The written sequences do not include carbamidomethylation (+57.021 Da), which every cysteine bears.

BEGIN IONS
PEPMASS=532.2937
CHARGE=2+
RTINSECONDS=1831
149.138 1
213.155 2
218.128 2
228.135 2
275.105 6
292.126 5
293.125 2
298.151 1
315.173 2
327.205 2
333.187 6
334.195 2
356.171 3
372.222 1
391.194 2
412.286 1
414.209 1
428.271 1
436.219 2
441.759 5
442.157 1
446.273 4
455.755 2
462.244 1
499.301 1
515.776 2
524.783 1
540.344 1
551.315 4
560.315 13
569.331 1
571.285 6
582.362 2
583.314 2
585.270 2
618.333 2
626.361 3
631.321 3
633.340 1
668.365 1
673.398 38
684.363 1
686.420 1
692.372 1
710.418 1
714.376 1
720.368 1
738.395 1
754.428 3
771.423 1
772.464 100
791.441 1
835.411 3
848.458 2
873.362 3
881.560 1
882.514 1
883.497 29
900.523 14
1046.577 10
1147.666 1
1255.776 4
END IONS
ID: YQVINIWK
Confidence in the match: confident
Share of listed intensity explained: 66% | Bond coverage: 6 of 7 | Observed mass: 1062.573 Da
Peak assignments: [(292.126, "b2"), (333.187, "y2"), (391.194, "b3"), (414.209, "int NIW"), (446.273, "y3"), (560.315, "y4"), (673.398, "y5"), (714.376, "b6-NH3"), (772.464, "y6"), (883.497, "y7-NH3"), (900.523, "y7")]

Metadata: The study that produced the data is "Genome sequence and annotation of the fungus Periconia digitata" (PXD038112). Species: Periconia digitata. Conditions of this sample: strain: Y3 (CNCM I-4278); material: mycelium. Protease used: trypsin. Note that the instrument was timsTOF Pro.